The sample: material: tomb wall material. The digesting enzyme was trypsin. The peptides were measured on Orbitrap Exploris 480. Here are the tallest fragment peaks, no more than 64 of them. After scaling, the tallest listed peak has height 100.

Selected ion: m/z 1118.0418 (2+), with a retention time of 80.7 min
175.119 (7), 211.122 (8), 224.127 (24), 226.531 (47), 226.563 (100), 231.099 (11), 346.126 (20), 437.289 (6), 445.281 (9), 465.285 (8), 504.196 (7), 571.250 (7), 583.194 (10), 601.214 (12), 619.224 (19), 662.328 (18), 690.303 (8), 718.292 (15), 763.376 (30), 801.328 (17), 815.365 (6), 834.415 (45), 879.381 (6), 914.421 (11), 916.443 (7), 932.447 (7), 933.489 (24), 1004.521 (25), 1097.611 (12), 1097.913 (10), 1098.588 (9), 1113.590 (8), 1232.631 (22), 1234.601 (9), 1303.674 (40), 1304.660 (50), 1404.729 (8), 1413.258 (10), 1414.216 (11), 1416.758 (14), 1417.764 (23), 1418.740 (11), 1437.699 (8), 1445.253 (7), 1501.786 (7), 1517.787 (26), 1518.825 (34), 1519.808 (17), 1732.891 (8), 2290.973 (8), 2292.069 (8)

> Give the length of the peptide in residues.
22 amino acid residues.

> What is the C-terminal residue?
Lysine (K)

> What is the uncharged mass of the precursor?
Mass (neutral) 2234.069 Da, computed as (m/z − 1.00728) × 2.

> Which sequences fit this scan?
SGETEDVTIADLAVATGC[Carbamidomethyl]GQIK
Match probability: 0.99
Not ruled out: nothing close

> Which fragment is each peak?
- 346.126: internal TED
- 445.281: y4
- 504.196: b5
- 601.214: b6-H2O
- 619.224: b6
- 662.328: y6
- 718.292: b7
- 763.376: y7
- 801.328: b8-H2O
- 834.415: y8
- 914.421: b9-H2O
- 933.489: y9
- 1004.521: y10
- 1232.631: y12
- 1303.674: y13
- 1416.758: y14
- 1417.764: y14 iso1
- 1517.787: y15

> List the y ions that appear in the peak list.
y4, y6, y7, y8, y9, y10, y12, y13, y14 and y15.

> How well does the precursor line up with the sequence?
The theoretical value, m/z 1118.0441, yields a relative error of -2.1 ppm.

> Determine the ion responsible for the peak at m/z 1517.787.
The peak at m/z 1517.787 comes from y15, that is, the last 15 residues (TIADLAVATGCGQIK), charge 1+.